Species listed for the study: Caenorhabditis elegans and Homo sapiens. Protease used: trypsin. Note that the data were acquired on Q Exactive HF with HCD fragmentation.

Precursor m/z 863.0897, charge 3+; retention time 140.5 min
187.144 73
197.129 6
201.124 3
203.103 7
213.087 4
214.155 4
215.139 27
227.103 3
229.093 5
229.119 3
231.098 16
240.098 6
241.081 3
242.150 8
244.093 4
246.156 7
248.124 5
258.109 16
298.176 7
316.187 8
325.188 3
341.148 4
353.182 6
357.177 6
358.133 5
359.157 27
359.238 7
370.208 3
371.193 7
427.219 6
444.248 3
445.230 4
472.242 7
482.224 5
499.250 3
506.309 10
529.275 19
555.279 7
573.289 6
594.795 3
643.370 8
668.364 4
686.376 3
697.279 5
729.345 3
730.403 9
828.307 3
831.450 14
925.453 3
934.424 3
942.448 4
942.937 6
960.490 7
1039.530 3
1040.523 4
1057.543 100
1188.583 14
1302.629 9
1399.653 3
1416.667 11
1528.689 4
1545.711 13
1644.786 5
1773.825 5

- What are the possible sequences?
  * TITEQIQEVENNMPETSHFLAR (confident)

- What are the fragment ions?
  246.16 y2
359.24 y3
506.31 y4
643.37 y5
730.40 y6
831.45 y7
960.49 y8
1057.54 y9
529.28 y9++
1188.58 y10
594.80 y10++
1302.63 y11
1416.67 y12
1545.71 y13
1644.79 y14
1773.83 y15
215.14 b2
316.19 b3
445.23 b4
573.29 b5
686.38 b6
1039.53 y9-H2O
1040.52 y9-NH3
1528.69 y13-NH3
942.45 y16-H2O++
942.94 y16-NH3++
197.13 b2-H2O
298.18 b3-H2O
427.22 b4-H2O
555.28 b5-H2O
668.36 b6-H2O
187.14 a2
201.12 int EV-CO
203.10 int TE-CO
213.09 int TE-H2O
214.16 int QI-CO
227.10 int PE
229.09 int NN
229.12 int EV
231.10 int TE
240.10 int EQ-H2O
242.15 int QI
244.09 int EN
258.11 int EQ
341.15 int TEQ-H2O
353.18 int EQI-H2O
357.18 int QEV
358.13 int ENN
359.16 int TEQ
370.21 int QIQ
371.19 int EQI
472.24 int ITEQ
499.25 int EQIQ